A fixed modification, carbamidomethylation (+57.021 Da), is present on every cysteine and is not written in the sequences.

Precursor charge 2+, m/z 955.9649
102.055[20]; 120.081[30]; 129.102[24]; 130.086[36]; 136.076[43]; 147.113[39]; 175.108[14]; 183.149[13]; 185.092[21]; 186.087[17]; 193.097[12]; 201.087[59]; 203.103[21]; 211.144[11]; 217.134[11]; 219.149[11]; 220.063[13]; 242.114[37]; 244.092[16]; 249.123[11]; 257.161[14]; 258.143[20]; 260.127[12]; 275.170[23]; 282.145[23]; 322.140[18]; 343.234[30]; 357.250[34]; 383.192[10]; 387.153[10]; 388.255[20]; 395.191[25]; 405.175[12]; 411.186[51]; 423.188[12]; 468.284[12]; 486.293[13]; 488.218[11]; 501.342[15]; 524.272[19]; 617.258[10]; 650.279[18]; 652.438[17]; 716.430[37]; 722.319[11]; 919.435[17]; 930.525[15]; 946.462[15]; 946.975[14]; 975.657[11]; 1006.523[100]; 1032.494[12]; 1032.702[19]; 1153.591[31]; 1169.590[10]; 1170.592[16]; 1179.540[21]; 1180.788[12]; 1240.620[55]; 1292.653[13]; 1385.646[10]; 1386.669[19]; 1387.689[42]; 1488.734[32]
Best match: TTGYTFSFPFFEEPLK
Certainty: 99%
PTMs: none
Cleavages seen: 10 of 15
From protein: Dimethylaniline monooxygenase [N-oxide-forming] 4 (FMO4, P31512)
Residues: 327-342
Taxon: Homo sapiens
Precursor neutral mass: 1909.915 Da
Order not fixed by the main ion series: P9-E12, P14-L15
Matched peaks: 102.055 [immonium E]; 120.081 [immonium F]; 129.102 [y1-H2O]; 130.086 [y1-NH3]; 136.076 [immonium Y]; 147.113 [y1]; 175.108 [a2]; 183.149 [internal PL-CO]; 185.092 [b2-H2O]; 203.103 [b2]; 211.144 [internal PL]; 242.114 [b3-H2O]; 249.123 [internal TF]; 260.127 [b3]; 322.140 [internal TGY]; 357.250 [y3]; 395.191 [a4]; 405.175 [b4-H2O]; 423.188 [b4]; 468.284 [y4-H2O]; 486.293 [y4]; 650.279 [internal PFFEE]; 1006.523 [y8]; 1153.591 [y9]; 1240.620 [y10]; 1387.689 [y11]; 1488.734 [y12]

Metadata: The sample was taken from Homo sapiens. Recorded for this sample: method: Q Exactive, LC-MS/MS. Note that fragmentation was by HCD.